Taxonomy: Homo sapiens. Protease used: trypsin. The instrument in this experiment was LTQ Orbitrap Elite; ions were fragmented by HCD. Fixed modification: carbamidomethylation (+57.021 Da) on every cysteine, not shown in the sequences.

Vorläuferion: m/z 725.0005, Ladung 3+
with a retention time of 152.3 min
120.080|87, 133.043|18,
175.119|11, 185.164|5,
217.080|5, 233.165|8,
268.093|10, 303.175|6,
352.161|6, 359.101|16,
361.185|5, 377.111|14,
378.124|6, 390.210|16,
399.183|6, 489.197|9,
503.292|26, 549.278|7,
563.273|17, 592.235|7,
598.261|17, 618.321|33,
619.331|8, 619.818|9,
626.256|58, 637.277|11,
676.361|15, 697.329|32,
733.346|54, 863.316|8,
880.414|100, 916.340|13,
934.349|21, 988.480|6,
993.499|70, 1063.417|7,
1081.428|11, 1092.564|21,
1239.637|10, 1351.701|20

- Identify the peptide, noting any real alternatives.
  {"DTCLGDSGGAFVIFDDLSQR": "very strong, 99%"}

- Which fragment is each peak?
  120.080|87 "imm. F", 133.043|18 "imm. C(cam)",
175.119|11 "y1", 185.164|5 "unknown",
217.080|5 "b2", 233.165|8 "unknown",
268.093|10 "unknown", 303.175|6 "y2",
352.161|6 "unknown", 359.101|16 "b3-H2O",
361.185|5 "unknown", 377.111|14 "b3",
378.124|6 "unknown", 390.210|16 "y3",
399.183|6 "unknown", 489.197|9 "unknown",
503.292|26 "y4", 549.278|7 "unknown",
563.273|17 "unknown", 592.235|7 "unknown",
598.261|17 "unknown", 618.321|33 "y5",
619.331|8 "unknown", 619.818|9 "unknown",
626.256|58 "unknown", 637.277|11 "unknown",
676.361|15 "unknown", 697.329|32 "unknown",
733.346|54 "y6", 863.316|8 "b9",
880.414|100 "y7", 916.340|13 "b10-H2O",
934.349|21 "b10", 988.480|6 "unknown",
993.499|70 "y8", 1063.417|7 "b11-H2O",
1081.428|11 "b11", 1092.564|21 "y9",
1239.637|10 "y10", 1351.701|20 "unknown"

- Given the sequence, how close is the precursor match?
  Theory gives m/z 725.0004; the error is then +0.1 ppm.

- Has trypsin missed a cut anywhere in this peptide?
  No missed sites.